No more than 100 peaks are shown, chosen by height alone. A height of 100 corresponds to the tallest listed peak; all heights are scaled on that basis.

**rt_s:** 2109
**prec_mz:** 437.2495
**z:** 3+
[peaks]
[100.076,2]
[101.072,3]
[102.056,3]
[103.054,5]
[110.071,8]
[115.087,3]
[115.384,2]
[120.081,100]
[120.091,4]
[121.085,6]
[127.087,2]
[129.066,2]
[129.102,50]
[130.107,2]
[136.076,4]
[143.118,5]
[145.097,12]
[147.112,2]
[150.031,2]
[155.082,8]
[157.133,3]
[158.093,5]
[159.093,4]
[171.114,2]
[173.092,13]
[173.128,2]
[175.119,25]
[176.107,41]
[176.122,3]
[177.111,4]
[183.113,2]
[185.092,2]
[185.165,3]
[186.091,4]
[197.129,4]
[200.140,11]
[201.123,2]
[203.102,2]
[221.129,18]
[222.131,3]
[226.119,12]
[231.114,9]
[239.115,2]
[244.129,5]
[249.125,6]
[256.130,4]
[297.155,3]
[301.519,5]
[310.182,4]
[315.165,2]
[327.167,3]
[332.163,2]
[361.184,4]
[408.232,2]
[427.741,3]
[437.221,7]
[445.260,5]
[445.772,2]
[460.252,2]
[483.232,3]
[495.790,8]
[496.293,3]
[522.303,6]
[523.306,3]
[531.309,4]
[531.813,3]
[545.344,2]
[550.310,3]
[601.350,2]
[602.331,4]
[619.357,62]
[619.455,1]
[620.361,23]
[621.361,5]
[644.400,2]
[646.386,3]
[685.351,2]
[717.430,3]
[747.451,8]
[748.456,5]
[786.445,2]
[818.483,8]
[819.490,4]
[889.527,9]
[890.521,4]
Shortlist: {"FTATAAKPSFIR": "99%"}
PTMs: none; Chemical formula: C61H96N16O16; Calculated mass: 1308.7190 Da; Precursor error: +5.8 ppm; Bond coverage: 8 of 11; Neutral mass: 1308.727 Da
Ions assigned: y1 = 175.119, y4 = 522.303, y5 = 619.357, y5++ = 310.182, y6 = 747.451, y7 = 818.483, y8 = 889.527, y9++ = 495.790, y10++ = 531.309, b2 = 249.125, y1-NH3 = 158.093, y5-H2O = 601.350, y5-NH3 = 602.331, b2-H2O = 231.114, a2 = 221.129, TA-CO internal = 145.097, TA-H2O internal = 155.082, TA internal = 173.092, PS internal = 185.092, AK internal = 200.140, ATA-H2O internal = 226.119, ATA internal = 244.129, ATAA internal = 315.165, PSF internal = 332.163, KPSF internal = 460.252, imm F = 120.081, imm F iso1 = 121.085, y1 iso1 = 176.122, a2 iso1 = 222.131, y9++ iso1 = 496.293, y4 iso1 = 523.306, y10++ iso1 = 531.813, y5 iso1 = 620.361, y5 iso2 = 621.361, y6 iso1 = 748.456, y7 iso1 = 819.490

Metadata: Sample from Streptomyces peucetius subsp. caesius. Digestion: trypsin. Which instrument and fragmentation? Q Exactive HF and HCD.